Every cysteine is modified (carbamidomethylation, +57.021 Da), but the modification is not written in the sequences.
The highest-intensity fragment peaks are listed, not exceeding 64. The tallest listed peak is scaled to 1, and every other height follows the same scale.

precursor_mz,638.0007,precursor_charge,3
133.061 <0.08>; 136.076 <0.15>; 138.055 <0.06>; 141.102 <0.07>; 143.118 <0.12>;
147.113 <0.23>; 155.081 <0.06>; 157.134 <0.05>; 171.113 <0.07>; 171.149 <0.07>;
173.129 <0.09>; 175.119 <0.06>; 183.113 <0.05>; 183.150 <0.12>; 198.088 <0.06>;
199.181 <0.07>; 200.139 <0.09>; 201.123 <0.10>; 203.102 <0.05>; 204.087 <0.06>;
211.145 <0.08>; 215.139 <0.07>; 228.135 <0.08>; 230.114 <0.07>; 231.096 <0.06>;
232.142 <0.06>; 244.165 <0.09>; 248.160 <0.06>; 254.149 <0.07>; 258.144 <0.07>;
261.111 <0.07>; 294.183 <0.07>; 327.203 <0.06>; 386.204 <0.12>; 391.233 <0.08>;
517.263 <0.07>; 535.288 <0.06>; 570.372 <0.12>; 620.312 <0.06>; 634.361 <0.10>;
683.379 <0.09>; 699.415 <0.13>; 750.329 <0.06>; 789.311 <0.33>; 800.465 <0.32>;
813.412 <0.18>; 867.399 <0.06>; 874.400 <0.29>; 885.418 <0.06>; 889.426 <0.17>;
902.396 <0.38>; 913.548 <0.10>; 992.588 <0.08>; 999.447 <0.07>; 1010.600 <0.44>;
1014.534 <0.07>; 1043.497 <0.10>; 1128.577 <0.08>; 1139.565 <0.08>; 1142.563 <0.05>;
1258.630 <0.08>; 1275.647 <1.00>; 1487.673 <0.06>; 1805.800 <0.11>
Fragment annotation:
147.11 y1 +K
244.17 y2 +P
570.37 y5 +AVR
699.42 y6 +E
800.47 y7 +T
913.55 y8 +L
1010.60 y9 +P
789.31 b7
902.40 b8 +L
999.45 b9 +P
992.59 y9-H2O
874.40 a8
Leading candidate: SSNRDDNLPLTEAVRPK - 99%
Molecular formula: C79H134N26O29
Calculated monoisotopic mass: 1910.9810 Da
Intensity explained: 34%
Protein match: Synapse-associated protein 1 (Syap1, Q9D5V6)
Taxon: Mus musculus
Observed mass: 1910.980 Da
Order not fixed by the main ion series: S1-N7, A13-R15

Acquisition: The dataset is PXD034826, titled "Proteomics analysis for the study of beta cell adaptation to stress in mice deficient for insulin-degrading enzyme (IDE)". The sample material stems from Mus musculus. Conditions of this sample: strain: NOD; material: pancreatic islets. Proteolysis was carried out with trypsin. Mass spectrometer: timsTOF. Fragment m/z values are singly charged equivalents where a charge could be assigned, and as recorded otherwise.